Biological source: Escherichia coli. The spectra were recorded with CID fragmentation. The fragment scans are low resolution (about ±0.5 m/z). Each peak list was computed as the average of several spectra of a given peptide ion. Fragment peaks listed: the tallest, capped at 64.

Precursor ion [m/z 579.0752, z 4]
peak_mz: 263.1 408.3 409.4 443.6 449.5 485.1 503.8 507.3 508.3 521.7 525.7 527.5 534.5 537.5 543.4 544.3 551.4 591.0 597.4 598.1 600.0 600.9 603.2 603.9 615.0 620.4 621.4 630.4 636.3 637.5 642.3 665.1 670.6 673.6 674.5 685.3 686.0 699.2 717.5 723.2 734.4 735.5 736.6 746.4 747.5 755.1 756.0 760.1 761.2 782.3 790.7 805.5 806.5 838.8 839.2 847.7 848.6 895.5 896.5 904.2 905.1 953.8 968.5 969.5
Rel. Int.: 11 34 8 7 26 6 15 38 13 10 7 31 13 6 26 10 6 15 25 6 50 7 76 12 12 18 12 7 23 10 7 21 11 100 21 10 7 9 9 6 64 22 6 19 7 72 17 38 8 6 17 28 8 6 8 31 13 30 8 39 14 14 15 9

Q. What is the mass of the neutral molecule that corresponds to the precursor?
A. 2312.272 Da, obtained as 4 × (m/z − 1.00728).

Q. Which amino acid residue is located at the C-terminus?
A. K, lysine.

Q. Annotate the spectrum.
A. y3 408.3 | y3 iso1 409.4 | y4 507.3 | y4 iso1 508.3 | b14³⁺ 527.5 | b10-H2O²⁺ 534.5 | b10²⁺ 543.4 | b11-H2O²⁺ 591.0 | b11²⁺ 600.0 | b16³⁺ 603.2 | y10²⁺ 615.0 | y5 620.4 | b12²⁺ 673.6 | y6 734.4 | y6 iso1 735.5 | b13²⁺ 755.1 | b14²⁺ 790.7 | y7 805.5 | y7 iso1 806.5 | b15²⁺ 847.7 | b16²⁺ 904.2 | b17²⁺ 953.8 | y8 968.5 | y8 iso1 969.5

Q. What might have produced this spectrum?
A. QKHPTIPIGLLM[Oxidation]YANLVFNK
P(correct): 0.99

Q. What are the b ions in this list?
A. b10, b11, b12, b13, b14, b15, b16 and b17.

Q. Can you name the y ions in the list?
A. y3, y4, y5, y6, y7, y8 and y10.

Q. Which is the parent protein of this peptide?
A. Tryptophan synthase alpha chain (trpA, P0A877), residues 90 to 109.